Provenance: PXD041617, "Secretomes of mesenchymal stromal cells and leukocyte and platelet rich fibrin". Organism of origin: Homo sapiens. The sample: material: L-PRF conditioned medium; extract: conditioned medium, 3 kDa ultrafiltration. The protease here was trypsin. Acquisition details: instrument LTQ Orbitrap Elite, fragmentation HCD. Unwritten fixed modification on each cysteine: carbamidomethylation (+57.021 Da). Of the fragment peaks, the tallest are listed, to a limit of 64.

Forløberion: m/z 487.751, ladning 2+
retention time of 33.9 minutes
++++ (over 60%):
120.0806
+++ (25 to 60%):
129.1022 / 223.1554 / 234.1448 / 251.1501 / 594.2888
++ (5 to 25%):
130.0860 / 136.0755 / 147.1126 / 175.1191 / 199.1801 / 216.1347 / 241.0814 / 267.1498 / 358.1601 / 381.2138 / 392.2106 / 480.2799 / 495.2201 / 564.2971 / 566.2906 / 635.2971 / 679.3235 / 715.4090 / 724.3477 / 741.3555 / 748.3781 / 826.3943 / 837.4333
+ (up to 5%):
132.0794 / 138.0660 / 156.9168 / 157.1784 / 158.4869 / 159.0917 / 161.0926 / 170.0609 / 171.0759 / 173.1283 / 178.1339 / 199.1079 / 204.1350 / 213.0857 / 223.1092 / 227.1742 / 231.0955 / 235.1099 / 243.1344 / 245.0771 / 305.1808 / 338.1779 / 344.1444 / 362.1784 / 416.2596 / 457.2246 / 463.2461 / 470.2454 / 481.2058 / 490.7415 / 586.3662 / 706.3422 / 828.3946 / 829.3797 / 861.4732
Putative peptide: HLEDVFSK
Posterior probability: 99%
Modified residues: none | Molecular formula: C44H67N11O14 | Share of listed intensity explained: 69% | Source protein: Beta-Ala-His dipeptidase (CNDP1, Q96KN2) | Residues: 393-400 | Organism: Homo sapiens | Observed mass: 973.487 Da | Order not fixed by the main ion series: E3-D4
What each peak is:
| m/z | ion |
|---|---|
| 147.1126 | y1 +K |
| 234.1448 | y2 +S |
| 381.2138 | y3 +F |
| 480.2799 | y4 +V |
| 724.3477 | y6 +ED |
| 837.4333 | y7 +L |
| 251.1501 | b2 +HL |
| 495.2201 | b4 +ED |
| 594.2888 | b5 +V |
| 741.3555 | b6 +F |
| 828.3946 | b7 +S |
| 129.1022 | y1-H2O |
| 130.0860 | y1-NH3 |
| 216.1347 | y2-H2O |
| 706.3422 | y6-H2O |
| 362.1784 | b3-H2O |
| 223.1554 | a2 |
| 566.2906 | a5 |
| 235.1099 | internal-FS |
| 243.1344 | internal-LE |
| 245.0771 | internal-ED |
| 344.1444 | internal-EDV |
| 358.1601 | internal-LED |
| 120.0806 | F immonium |